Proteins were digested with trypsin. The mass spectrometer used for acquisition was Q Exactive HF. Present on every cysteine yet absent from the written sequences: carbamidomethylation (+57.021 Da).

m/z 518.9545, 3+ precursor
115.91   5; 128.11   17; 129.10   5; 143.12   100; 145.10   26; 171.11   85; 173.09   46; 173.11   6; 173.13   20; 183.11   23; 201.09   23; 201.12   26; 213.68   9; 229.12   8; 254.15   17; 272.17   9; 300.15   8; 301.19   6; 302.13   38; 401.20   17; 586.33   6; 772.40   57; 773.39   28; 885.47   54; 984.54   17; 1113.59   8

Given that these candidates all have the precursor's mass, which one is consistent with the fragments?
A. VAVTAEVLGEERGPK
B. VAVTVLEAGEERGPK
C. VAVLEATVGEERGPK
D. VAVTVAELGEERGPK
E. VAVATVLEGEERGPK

Option A, VAVTAEVLGEERGPK.

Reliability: 0.99
Assigned peaks:
129.10	y(1)-H2O
143.12	a(2)
145.10	internal-TA-CO
171.11	b(2)
173.09	internal-TA
173.13	internal-VT-CO
183.11	internal-VT-H2O
201.09	internal-AE
201.12	internal-VT
229.12	internal-EV
300.15	internal-AEV
301.19	y(3)
302.13	internal-TAE
401.20	internal-VTAE
586.33	y(5)
772.40	y(7)
885.47	y(8)
984.54	y(9)
1113.59	y(10)